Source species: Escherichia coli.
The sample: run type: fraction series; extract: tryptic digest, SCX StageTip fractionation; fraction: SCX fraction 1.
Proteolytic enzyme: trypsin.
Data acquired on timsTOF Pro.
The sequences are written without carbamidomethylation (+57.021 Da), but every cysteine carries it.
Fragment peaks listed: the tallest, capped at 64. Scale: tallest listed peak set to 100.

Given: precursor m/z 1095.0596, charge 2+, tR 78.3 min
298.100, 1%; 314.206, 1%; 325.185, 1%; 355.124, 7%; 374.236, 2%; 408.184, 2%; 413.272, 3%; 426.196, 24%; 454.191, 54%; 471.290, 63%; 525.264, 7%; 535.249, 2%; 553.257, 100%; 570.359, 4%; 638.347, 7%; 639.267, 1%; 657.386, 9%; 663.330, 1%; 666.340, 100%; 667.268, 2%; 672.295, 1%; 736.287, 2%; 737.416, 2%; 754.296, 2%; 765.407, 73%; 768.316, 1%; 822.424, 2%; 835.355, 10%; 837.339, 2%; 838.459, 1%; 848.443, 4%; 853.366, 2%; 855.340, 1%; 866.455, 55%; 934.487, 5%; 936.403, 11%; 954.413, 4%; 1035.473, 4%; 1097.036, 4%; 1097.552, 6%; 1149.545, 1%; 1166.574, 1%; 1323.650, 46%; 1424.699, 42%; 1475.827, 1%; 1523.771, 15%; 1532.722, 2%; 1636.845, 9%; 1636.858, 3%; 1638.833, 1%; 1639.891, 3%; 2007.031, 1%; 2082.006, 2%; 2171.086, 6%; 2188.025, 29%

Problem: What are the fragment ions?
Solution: 374.236 -> y4 | 471.290 -> y5 +P | 570.359 -> y6 +V | 657.386 -> y7 +S | 934.487 -> y9 +NY | 1097.552 -> y10 +Y | 1323.650 -> y12 +PE | 1424.699 -> y13 +T | 1523.771 -> y14 +V | 1636.858 -> y15 +I | 2007.031 -> y19 | 298.100 -> b3 +(-17.03)-QAD | 355.124 -> b4 +G | 454.191 -> b5 +V | 553.257 -> b6 +V | 666.340 -> b7 +I | 765.407 -> b8 +V | 866.455 -> b9 +T | 1532.722 -> b14 | 535.249 -> b6-H2O | 848.443 -> b9-H2O | 426.196 -> a5 | 525.264 -> a6 | 638.347 -> a7 | 737.416 -> a8 | 838.459 -> a9 | 314.206 -> int IVT | 325.185 -> int PGGL | 413.272 -> int VIVT | 667.268 -> int PEYNY | 754.296 -> int PEYNYS

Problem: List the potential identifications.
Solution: (-17.03)-QADGVVIVTPEYNYSVPGGLK (0.99)

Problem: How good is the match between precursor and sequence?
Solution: The calculated m/z equals 1095.0599; accordingly, the error equals -0.3 ppm.

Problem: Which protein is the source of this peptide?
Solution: Quinone reductase (chrR, P0AGE7), residues 72 to 92.